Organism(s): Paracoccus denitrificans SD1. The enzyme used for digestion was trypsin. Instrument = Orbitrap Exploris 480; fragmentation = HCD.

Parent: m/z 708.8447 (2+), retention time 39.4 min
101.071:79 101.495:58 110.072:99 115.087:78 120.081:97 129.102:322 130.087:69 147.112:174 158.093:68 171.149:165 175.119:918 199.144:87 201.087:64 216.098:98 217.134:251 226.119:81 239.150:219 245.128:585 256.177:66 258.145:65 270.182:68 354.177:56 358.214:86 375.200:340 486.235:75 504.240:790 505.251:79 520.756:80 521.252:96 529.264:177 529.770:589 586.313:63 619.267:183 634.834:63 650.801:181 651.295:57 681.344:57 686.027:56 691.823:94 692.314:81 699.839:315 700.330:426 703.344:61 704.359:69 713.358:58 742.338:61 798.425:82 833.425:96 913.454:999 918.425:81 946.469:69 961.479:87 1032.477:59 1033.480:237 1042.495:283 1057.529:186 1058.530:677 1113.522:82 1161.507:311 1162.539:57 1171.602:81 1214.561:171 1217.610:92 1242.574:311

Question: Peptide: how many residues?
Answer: Residues: 11.

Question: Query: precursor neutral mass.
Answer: 1415.675 Da, found by subtracting 1.00728 from the m/z and multiplying the difference by 2.

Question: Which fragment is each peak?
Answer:
| m/z | ion |
|---|---|
| 175.119 | y(1) |
| 375.200 | y(3) |
| 504.240 | y(4) |
| 619.267 | y(5) |
| 918.425 | y(7) |
| 1032.477 | y(8) |
| 1161.507 | y(9) |
| 256.177 | b(2) |
| 798.425 | b(6) |
| 913.454 | b(7) |
| 1042.495 | b(8) |
| 1113.522 | b(9) |
| 1242.574 | b(10) |
| 158.093 | y(1)-NH3 |
| 486.235 | y(4)-H2O |
| 650.801 | y(10)-NH3²⁺ |
| 239.150 | b(2)-NH3 |
| 699.839 | p-H2O²⁺ |
| 700.330 | p-NH3²⁺ |
| 201.087 | EA internal |

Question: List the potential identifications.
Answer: VRENWLDEAER
ID confidence: very strong, 99%

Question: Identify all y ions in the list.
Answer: y1, y3, y4, y5, y7, y8 and y9.

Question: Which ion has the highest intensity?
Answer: That's b(7) at m/z 913.454, in other words the first 7 residues (VRENWLD), charge 1+.

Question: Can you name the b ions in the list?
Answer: b2, b6, b7, b8, b9 and b10.